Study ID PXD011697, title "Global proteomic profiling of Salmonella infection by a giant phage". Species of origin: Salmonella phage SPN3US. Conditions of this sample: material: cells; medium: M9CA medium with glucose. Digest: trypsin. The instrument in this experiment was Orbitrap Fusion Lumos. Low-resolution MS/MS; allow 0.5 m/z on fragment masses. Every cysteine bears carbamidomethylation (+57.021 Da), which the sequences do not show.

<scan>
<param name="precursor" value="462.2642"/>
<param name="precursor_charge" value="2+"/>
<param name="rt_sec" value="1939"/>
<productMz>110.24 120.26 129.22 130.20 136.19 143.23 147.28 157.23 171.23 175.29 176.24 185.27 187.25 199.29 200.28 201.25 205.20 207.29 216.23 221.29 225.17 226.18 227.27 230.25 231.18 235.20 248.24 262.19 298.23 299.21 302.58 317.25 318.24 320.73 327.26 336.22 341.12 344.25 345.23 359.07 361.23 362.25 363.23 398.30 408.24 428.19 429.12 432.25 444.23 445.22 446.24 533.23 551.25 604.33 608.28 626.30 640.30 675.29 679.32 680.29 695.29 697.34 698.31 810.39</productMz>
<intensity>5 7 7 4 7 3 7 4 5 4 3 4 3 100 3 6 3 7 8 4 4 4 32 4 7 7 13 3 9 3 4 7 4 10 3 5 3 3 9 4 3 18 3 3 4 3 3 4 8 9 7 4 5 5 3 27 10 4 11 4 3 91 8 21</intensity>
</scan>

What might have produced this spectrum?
{"LLAYTNTK": "99%"}

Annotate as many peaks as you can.
136.19 → immonium Y
147.28 → y1
199.29 → a2
227.27 → b2
230.25 → y2-H2O
231.18 → y2-NH3
248.24 → y2
298.23 → b3
344.25 → y3-H2O
345.23 → y3-NH3
362.25 → y3
363.23 → y3 isotope
444.23 → b4-NH3
445.22 → y4-H2O
626.30 → y5
679.32 → y6-H2O
697.34 → y6
698.31 → y6 isotope
810.39 → y7

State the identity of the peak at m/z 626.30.
At m/z 626.30 the ion is y5, which denotes the last 5 residues (YTNTK), charge 1+.

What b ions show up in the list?
b2 and b3.

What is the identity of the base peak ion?
Peak m/z 199.29 -> a2: the first 2 residues (LL), charge 1+, minus CO.

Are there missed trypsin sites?
No.